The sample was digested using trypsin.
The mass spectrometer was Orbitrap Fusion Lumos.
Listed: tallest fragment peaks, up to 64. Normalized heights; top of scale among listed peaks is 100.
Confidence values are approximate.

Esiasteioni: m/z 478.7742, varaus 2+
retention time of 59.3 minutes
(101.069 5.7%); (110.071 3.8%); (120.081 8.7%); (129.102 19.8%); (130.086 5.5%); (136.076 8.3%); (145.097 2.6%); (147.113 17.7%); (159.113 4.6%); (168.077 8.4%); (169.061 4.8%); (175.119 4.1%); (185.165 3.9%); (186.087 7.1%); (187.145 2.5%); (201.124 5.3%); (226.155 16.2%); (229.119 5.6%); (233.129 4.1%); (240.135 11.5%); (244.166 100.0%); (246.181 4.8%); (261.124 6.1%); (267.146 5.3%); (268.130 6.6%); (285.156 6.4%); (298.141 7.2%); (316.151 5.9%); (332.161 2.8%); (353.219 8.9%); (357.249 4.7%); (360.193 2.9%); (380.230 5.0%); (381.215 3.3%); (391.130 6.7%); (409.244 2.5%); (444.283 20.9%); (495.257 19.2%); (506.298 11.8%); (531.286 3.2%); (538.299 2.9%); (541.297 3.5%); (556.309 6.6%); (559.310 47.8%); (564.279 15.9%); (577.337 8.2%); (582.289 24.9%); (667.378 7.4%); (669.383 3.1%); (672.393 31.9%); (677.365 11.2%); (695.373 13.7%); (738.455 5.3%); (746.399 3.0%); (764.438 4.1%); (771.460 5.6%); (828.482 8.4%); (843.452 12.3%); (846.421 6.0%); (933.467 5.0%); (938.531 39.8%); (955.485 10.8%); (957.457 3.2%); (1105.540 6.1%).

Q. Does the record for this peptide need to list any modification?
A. No modifications to list.

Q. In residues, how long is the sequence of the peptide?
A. The peptide has 9 residues.

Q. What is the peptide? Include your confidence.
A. QGVIDSLPK
Posterior probability: 99%

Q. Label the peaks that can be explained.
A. 147.113 -> y1, 244.166 -> y2, 357.249 -> y3, 444.283 -> y4, 559.310 -> y5, 672.393 -> y6, 771.460 -> y7, 828.482 -> y8, 186.087 -> b2, 285.156 -> b3, 129.102 -> y1-H2O, 130.086 -> y1-NH3, 226.155 -> y2-H2O, 541.297 -> y5-H2O, 168.077 -> b2-H2O, 169.061 -> b2-NH3, 267.146 -> b3-H2O, 268.130 -> b3-NH3, 380.230 -> b4-H2O, 381.215 -> b4-NH3, 495.257 -> b5-H2O, 582.289 -> b6-H2O, 695.373 -> b7-H2O, 201.124 -> int. SL, 229.119 -> int. ID, 298.141 -> int. IDS-H2O, 316.151 -> int. IDS

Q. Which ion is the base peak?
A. m/z 244.166: y2, the last 2 residues (PK), charge 1+.

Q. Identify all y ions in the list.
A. y1, y2, y3, y4, y5, y6, y7 and y8.

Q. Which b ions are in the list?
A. b2 and b3.